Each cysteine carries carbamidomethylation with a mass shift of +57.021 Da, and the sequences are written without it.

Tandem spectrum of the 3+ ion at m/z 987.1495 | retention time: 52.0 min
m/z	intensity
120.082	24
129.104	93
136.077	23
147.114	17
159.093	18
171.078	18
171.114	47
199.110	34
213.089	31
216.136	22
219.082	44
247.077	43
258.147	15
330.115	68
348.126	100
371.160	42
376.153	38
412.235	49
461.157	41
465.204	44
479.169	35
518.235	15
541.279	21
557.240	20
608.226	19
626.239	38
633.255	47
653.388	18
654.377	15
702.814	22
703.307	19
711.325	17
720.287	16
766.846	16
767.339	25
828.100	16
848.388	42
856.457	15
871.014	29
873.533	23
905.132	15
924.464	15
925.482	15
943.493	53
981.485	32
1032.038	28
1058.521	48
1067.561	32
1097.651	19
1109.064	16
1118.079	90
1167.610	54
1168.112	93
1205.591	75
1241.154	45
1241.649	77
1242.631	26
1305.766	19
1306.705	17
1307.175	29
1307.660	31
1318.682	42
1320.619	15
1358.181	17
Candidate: DMTMFVTASKDNTAKLFDSTTLEHQK (confidence 0.99)
Elemental formula: C127H203N33O44S2; Precursor mass error: +5.5 ppm; Share of listed intensity explained: 63%; Bonds covered: 16 of 25; Source protein: Eukaryotic translation initiation factor 3 subunit I (EIF3I, Q13347); Protein positions: 199-224; Precursor neutral mass: 2958.427 Da
Annotated peaks: imm. F at 120.082 | y1-H2O at 129.104 | y1 at 147.114 | int(SK) at 216.136 | a2 at 219.082 | b2 at 247.077 | y2-NH3 at 258.147 | b3-H2O at 330.115 | b3 at 348.126 | y3 at 412.235 | b4-H2O at 461.157 | b4 at 479.169 | y4 at 541.279 | b5-H2O at 608.226 | b5 at 626.239 | y7 at 856.457 | y24^3 at 905.132 | y16^2 at 924.464 | y8-H2O at 925.482 | y8 at 943.493 | precursor-NH3^3 at 981.485 | y18^2 at 1032.038 | y9 at 1058.521 | y19^2 at 1067.561 | y20-H2O^2 at 1109.064 | y20^2 at 1118.079 | y21^2 at 1167.610 | y21^2 isotope at 1168.112 | y10 at 1205.591 | y22^2 at 1241.154 | y22^2 isotope at 1241.649 | y11 at 1318.682

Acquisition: Source organism: Homo sapiens. The enzyme used for digestion was trypsin. Fragmentation technique: HCD.